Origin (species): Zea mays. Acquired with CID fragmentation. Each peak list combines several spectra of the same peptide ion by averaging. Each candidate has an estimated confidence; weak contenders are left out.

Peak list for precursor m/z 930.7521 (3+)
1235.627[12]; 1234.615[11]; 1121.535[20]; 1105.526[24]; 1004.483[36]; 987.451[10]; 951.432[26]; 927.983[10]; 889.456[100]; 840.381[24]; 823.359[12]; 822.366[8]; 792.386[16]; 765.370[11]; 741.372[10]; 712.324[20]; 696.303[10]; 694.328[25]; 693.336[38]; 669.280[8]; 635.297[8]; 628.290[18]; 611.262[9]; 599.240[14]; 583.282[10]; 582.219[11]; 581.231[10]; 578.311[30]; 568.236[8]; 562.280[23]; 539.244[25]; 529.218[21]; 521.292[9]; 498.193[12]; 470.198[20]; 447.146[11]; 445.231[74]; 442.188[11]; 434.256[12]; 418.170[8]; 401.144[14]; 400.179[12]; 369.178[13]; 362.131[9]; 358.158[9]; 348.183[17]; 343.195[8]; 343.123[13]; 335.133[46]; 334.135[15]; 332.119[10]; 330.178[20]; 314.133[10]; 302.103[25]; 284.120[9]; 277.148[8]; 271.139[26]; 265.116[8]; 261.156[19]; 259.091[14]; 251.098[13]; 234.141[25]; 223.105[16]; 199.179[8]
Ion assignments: int. SY-CO (223.105), y(2) (234.141), int. SY (251.098), int. YT (265.116), int. TDP (314.133), int. FAD (334.135), b(3) (335.133), int. TLQ (343.195), int. PVDG (369.178), y(4) (434.256), y(9) 2+ (445.231), a(4) (470.198), b(4) (498.193), y(5) (521.292), y(6) (578.311), b(5)-H2O (581.231), b(5)-NH3 (582.219), b(5) (599.240), y(7) (693.336), y(7) isotope (694.328), b(6) (712.324), b(7)-H2O (822.366), b(7)-NH3 (823.359), b(7) (840.381), y(9) (889.456), b(8) (987.451), y(10) (1004.483), y(11) (1105.526)
Peptide: YGNYTLQFADDFSYTDPVDGSTVSK (confident)
Chemical formula: C125H176N28O45 | Intensity explained: 56% | Backbone bonds with an ion: 14 of 24